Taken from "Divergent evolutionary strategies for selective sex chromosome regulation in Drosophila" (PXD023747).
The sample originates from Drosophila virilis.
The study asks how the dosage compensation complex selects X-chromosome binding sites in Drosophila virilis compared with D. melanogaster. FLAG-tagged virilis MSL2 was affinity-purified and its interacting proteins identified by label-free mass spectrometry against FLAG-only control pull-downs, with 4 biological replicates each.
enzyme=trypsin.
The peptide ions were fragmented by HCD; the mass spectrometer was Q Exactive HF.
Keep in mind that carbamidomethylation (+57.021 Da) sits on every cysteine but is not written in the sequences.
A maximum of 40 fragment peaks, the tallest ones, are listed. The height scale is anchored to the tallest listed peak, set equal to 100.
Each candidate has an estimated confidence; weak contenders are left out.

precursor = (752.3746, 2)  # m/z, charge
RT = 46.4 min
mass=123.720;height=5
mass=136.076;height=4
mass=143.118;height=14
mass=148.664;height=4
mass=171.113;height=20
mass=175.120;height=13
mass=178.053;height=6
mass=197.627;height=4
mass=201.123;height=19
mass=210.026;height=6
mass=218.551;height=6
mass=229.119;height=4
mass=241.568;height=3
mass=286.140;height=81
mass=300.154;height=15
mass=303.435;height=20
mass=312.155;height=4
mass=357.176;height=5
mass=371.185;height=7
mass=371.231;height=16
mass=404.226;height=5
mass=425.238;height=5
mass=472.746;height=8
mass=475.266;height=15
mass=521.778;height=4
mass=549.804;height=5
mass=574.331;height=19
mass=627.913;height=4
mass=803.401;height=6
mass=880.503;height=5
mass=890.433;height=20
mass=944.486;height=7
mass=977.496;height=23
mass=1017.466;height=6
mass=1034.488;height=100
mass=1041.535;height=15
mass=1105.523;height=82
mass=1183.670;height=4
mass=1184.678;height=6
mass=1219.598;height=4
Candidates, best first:
1. VADIAGSSNDVATQR (confidence 0.99)
Mods: none
Elemental formula: C60H102N20O25
Theoretical neutral mass: 1502.7325 Da
Precursor error: +1.4 ppm
Share of listed intensity explained: 71%
Protein: RNA helicase (Dvir\GJ15568, B4MB01)
Protein positions: 114-128
Order not shown by the fragments: V1-A2, G6-S7, N9-D10, T13-Q14
Explained peaks: 175.120 [y1], 404.226 [y3], 475.266 [y4], 574.331 [y5], 803.401 [y7], 890.433 [y8], 1034.488 [y10], 1105.523 [y11], 171.113 [b2], 286.140 [b3], 1017.466 [y10-NH3], 143.118 [a2], 201.123 [internal DI-CO], 229.119 [internal DI], 300.154 [internal ADI], 357.176 [internal DIAG]